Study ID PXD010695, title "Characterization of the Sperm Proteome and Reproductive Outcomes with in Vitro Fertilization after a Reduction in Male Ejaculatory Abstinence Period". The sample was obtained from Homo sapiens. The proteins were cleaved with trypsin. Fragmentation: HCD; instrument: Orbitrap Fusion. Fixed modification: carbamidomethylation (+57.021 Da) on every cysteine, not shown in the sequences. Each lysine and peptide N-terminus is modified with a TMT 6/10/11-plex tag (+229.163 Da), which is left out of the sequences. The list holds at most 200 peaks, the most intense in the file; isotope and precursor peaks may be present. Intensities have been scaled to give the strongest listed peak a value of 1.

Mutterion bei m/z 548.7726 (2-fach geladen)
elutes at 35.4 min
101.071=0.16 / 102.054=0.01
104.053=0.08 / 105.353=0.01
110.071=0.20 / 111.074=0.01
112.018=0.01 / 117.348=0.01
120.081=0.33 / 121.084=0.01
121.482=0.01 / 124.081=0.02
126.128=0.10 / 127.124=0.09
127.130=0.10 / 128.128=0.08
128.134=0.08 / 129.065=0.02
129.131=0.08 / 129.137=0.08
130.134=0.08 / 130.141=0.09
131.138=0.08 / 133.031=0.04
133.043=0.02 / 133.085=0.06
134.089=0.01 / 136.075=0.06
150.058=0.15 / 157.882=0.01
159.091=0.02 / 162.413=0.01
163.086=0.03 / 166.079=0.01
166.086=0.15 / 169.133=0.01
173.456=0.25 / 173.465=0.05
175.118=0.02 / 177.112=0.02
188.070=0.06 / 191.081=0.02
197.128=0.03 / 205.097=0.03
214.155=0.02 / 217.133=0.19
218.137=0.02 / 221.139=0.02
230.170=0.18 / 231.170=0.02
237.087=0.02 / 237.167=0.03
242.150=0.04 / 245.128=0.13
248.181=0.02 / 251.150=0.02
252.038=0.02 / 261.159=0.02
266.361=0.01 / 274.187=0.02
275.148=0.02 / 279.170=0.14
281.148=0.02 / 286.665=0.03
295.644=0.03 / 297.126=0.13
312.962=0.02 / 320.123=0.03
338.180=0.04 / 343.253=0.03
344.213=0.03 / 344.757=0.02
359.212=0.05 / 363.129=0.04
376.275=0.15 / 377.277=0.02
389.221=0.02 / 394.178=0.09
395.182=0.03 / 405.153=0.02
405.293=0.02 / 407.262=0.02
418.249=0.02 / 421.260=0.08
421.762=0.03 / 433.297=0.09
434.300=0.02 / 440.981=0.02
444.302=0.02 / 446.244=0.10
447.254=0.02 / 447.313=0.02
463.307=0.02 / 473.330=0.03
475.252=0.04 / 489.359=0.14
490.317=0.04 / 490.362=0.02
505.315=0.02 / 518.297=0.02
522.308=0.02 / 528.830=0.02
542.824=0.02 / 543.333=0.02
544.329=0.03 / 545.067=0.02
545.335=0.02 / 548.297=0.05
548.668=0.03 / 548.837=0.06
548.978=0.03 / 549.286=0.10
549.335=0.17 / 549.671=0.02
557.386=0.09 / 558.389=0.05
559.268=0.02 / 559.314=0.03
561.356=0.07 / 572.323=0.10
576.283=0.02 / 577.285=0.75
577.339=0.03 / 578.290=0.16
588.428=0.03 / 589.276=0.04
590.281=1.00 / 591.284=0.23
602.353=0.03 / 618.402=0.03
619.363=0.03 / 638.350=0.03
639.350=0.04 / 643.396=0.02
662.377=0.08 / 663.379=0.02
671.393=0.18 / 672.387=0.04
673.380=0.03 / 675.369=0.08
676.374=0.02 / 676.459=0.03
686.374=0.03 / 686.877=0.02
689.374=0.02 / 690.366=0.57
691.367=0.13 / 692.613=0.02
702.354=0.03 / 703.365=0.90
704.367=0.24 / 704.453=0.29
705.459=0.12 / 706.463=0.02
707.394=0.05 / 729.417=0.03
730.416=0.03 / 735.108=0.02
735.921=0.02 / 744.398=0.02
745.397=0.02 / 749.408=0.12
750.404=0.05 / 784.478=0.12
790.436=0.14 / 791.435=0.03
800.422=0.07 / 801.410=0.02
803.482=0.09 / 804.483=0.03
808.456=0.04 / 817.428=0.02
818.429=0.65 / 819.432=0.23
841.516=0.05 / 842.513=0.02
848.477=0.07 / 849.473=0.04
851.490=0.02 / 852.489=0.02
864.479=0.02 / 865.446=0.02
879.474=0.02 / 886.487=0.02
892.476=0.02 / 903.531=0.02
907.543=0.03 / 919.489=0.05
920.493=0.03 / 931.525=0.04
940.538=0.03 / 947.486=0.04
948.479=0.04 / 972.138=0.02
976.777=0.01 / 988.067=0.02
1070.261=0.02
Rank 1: NMDLPFM
Estimated probability: 95%
Monoisotopic mass: 1095.5296 Da; Mass error: +1.0 ppm; Share of listed intensity explained: 33%; Cleavages seen: 6 of 6; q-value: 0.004; Protein's organism: Homo sapiens; Peptide ends: one end was not made by the enzyme; Residues whose order the peaks leave open: none
Ion assignments: 104.05 immonium M | 120.08 immonium F | 121.08 immonium F+i | 126.13 reporter ion | 127.12 reporter ion | 127.13 reporter ion | 128.13 reporter ion | 128.13 reporter ion | 129.13 reporter ion | 129.14 reporter ion | 130.13 reporter ion | 130.14 reporter ion | 131.14 reporter ion | 150.06 y1 | 230.17 tag ion | 297.13 y2 | 344.21 b1 | 394.18 y3 | 395.18 y3+i | 447.25 a2 | 475.25 b2 | 590.28 b3 | 591.28 b3+i | 675.37 a4 | 676.37 a4+i | 703.37 b4 | 704.37 b4+i | 800.42 b5 | 919.49 a6 | 920.49 a6+i | 947.49 b6